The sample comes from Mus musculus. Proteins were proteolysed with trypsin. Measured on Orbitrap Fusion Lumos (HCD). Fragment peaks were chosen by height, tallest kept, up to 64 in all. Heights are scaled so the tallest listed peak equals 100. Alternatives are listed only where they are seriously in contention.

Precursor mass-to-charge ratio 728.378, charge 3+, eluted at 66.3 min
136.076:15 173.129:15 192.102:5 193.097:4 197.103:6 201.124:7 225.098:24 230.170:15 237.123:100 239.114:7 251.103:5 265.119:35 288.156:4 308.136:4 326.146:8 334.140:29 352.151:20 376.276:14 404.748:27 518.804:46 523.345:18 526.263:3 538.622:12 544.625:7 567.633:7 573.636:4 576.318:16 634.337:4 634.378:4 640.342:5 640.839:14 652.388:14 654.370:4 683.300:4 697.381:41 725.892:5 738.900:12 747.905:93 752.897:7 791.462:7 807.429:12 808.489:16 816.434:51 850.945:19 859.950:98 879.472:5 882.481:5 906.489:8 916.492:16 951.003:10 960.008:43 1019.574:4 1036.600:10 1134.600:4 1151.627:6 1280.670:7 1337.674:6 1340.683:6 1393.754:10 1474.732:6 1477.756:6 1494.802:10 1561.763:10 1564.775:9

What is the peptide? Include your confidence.
TYSISHTLEDLDREFK(+229.16) - 99%

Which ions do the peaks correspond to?
imm(Y) 136.076
SI-CO internal 173.129
SH-CO internal 197.103
SI internal 201.124
SH internal 225.098
cleaved tag 230.170
a2 237.123
HT internal 239.114
YS internal 251.103
b2 265.119
SIS internal 288.156
SHT-H2O internal 308.136
SHT internal 326.146
b3-H2O 334.140
b3 352.151
y1 376.276
y4²⁺ 404.748
y6²⁺ 518.804
y2 523.345
y7²⁺ 576.318
y3-H2O 634.378
y14³⁺ 640.342
y8²⁺ 640.839
y3 652.388
y9²⁺ 697.381
y10-H2O²⁺ 738.900
y10²⁺ 747.905
y4-NH3 791.462
y11-H2O²⁺ 807.429
y4 808.489
y11²⁺ 816.434
y12-H2O²⁺ 850.945
y12²⁺ 859.950
y5-NH3 906.489
y13²⁺ 916.492
y14-H2O²⁺ 951.003
y14²⁺ 960.008
y6-NH3 1019.574
y6 1036.600
y7-NH3 1134.600
y7 1151.627
y8 1280.670
y9 1393.754
y10 1494.802